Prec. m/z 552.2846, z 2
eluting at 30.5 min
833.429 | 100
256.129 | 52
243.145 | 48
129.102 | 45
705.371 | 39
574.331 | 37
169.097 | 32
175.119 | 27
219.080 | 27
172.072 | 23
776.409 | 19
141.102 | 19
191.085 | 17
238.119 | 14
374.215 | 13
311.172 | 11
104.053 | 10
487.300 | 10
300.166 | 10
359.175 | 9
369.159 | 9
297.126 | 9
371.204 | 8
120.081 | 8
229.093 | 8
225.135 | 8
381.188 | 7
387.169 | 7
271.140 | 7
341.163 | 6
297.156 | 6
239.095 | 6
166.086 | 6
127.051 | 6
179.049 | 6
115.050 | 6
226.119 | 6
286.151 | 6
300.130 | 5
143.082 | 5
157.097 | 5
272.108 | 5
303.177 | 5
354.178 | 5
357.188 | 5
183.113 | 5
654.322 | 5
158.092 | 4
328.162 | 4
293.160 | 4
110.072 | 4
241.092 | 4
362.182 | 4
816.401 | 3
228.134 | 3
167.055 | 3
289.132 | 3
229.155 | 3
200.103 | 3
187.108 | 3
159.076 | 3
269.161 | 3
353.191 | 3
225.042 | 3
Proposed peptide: GGGVGAMSIAQR (99%)
Mods: none; Theoretical neutral mass: 1102.5553 Da; Intensity explained: 63%; Source protein: Dynein regulatory complex subunit 7 (CHLRE_14g612700v5, A0A2K3CXC4); Precursor neutral mass: 1102.555 Da
Fragment ions:
104.053	imm(M)
115.050	b2
129.102	GV-28 internal
157.097	GV internal
158.092	y1-17
172.072	b3
175.119	y1
191.085	MS-28 internal
200.103	AQ internal
219.080	MS internal
228.134	VGA internal
243.145	a4
271.140	b4
286.151	y2-17
300.166	a5
303.177	y2
328.162	b5
353.191	y6(2+)
357.188	y3-17
359.175	VGAM internal
374.215	y3
381.188	b6-18
487.300	y4
574.331	y5
705.371	y6
776.409	y7
816.401	y8-17
833.429	y8

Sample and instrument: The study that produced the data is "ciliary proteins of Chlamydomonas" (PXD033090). Species: Chlamydomonas reinhardtii. Conditions of this sample: strain: 21gr (CC-1690, mt+); genotype: wild type; material: cilia. Protein digestion was performed with trypsin. Fragmentation was carried out by HCD, with Q Exactive HF as the instrument.